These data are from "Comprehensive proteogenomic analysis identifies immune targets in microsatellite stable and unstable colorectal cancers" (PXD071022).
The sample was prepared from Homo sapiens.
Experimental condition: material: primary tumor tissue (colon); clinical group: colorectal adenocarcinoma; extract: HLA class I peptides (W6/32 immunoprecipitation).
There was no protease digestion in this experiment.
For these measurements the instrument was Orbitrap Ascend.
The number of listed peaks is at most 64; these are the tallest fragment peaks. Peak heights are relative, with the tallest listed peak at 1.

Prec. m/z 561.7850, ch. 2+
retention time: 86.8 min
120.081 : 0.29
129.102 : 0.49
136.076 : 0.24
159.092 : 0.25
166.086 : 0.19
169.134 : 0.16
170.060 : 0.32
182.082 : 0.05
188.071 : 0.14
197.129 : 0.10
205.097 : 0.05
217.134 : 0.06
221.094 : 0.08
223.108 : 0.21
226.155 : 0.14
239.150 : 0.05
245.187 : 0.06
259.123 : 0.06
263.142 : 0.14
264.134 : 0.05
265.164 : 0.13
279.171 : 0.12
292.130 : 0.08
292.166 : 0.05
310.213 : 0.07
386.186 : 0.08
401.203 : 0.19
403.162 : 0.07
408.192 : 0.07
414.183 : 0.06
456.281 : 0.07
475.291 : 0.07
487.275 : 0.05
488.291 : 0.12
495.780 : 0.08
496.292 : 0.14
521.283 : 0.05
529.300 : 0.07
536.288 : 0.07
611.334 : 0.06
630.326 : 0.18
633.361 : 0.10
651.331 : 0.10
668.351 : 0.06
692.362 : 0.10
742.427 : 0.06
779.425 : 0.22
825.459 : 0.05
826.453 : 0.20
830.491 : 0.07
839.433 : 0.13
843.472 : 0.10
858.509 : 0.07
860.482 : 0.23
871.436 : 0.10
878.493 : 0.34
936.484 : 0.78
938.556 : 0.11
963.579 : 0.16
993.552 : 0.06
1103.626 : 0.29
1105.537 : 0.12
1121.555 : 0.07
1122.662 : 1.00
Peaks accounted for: 401.203 [y4], 529.300 [y5], 692.362 [y6], 839.433 [y7], 936.484 [y8], 408.192 [int PFY], 488.291 [int YKPV], 536.288 [int PFYK], 120.081 [imm F], 136.076 [imm Y], 159.092 [imm W]
First choice: WPFYKPVDA (confidence 99%)
Formula: C57H75N11O13
Monoisotopic mass: 1121.5546 Da
Error: +0.8 ppm
Share of listed intensity explained: 24%
Bond coverage: 5 of 8
Precursor neutral mass: 1121.555 Da
Residues whose order the peaks leave open: P6-A9